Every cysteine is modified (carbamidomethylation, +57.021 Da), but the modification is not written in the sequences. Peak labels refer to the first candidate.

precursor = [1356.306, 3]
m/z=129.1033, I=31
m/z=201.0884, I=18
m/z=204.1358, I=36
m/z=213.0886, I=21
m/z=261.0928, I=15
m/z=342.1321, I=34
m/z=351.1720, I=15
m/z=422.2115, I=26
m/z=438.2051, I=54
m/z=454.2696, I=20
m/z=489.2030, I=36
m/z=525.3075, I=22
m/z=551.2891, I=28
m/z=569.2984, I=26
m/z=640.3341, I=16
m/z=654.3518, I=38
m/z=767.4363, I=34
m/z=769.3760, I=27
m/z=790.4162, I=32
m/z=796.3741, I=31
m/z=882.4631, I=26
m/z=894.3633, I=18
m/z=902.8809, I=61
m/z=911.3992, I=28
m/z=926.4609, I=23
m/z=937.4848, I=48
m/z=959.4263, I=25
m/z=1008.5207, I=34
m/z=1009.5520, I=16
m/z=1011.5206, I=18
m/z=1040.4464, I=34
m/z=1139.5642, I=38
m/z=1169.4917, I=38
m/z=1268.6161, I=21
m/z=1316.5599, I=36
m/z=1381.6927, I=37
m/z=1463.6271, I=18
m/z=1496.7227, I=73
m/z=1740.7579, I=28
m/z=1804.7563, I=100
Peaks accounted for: {"129.1033": "y1-H2O", "201.0884": "internal AE", "204.1358": "y2", "213.0886": "internal DP", "261.0928": "internal ME", "342.1321": "internal PDE", "351.1720": "y3", "438.2051": "y4", "454.2696": "internal PSLGV", "489.2030": "internal MEID", "525.3075": "internal PSLGVA", "551.2891": "y5", "790.4162": "b7", "796.3741": "y7", "902.8809": "y15²⁺", "911.3992": "y8", "937.4848": "b8", "959.4263": "y16²⁺", "1008.5207": "b9", "1040.4464": "y9", "1139.5642": "b10", "1169.4917": "y10", "1268.6161": "b11", "1316.5599": "y11", "1381.6927": "b12", "1463.6271": "y12", "1496.7227": "b13", "1740.7579": "y15-CH4SO", "1804.7563": "y15"}
Best candidate: VKGYDNLFAMEIDPSLGVAELPDEFFEEDNMLSM[+15.9949]GK (98%)
Molecular formula: C180H272N40O61S3 | Intensity explained: 79% | Bonds covered: 19 of 35 | Source protein: ATPase GET3 (GET3, O43681) | Location: 94-129 | Protein's organism: Homo sapiens | Measured neutral mass: 4065.896 Da | Order taken from the database: V1-L7, P14-E20, P22-E24, N30-M31, G35-K36

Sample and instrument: This one is from Homo sapiens. The protease used was trypsin. Dissociation method: HCD.